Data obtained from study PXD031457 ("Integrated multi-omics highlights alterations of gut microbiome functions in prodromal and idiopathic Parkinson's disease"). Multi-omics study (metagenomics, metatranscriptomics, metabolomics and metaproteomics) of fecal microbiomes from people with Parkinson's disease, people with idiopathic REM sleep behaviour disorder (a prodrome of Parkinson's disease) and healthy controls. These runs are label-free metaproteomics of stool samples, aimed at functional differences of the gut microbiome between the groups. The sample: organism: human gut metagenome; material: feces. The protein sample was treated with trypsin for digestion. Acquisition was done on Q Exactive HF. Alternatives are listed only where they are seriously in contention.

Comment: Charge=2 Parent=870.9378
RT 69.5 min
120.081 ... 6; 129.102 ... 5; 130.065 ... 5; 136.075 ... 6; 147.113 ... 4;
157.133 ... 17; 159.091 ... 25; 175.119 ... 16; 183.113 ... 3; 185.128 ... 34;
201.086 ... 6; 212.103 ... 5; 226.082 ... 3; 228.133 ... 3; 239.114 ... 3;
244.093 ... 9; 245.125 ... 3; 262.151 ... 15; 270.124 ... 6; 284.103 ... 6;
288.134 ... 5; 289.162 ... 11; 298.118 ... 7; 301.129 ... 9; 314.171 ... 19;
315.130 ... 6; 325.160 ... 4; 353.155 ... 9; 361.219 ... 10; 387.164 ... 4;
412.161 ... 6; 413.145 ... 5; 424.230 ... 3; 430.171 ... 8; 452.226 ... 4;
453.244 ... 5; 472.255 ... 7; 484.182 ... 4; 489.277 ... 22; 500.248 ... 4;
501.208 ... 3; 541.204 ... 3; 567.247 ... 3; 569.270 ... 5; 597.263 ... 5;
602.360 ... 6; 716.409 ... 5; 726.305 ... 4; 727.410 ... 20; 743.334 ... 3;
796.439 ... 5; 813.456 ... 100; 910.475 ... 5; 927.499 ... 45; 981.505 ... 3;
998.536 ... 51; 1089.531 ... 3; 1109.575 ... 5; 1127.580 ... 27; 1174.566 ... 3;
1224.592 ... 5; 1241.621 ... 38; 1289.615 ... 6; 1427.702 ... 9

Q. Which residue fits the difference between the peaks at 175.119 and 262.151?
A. The two peaks differ by 87.032; this matches serine (S), residue mass 87.032.

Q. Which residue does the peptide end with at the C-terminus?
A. The residue is arginine (R).

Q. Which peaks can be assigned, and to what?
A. y1 = 175.12, y2 = 262.15, y3 = 361.22, y4 = 489.28, y5 = 602.36, y6 = 716.41, y7 = 813.46, y8 = 927.50, y9 = 998.54, y10 = 1127.58, y11 = 1241.62, y12 = 1427.70, b2 = 185.13, b3 = 314.17, b4 = 500.25, b6 = 743.33, y2-NH3 = 245.13, y4-NH3 = 472.26, y8-NH3 = 910.48, y9-NH3 = 981.51, y10-H2O = 1109.58, y11-NH3 = 1224.59, b5-NH3 = 597.26, b6-NH3 = 726.31, a2 = 157.13, int(AE) = 201.09, int(NP) = 212.10, int(NE-H2O) = 226.08, int(NI) = 228.13, int(NE) = 244.09, int(WN) = 301.13, int(NEA) = 315.13, int(AEW) = 387.16, int(EWN-H2O) = 412.16, int(EWN) = 430.17, int(PNIQ) = 453.24, int(AEWN) = 501.21, W immonium = 159.09

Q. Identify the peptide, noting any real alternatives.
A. IAEWNEANPNIQVSR, probability 0.99

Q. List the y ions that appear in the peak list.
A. y1, y2, y3, y4, y5, y6, y7, y8, y9, y10, y11 and y12.

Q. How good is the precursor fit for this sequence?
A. The m/z calculates to 870.9368, so the error is +1.1 ppm.

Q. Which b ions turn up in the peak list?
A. b2, b3, b4 and b6.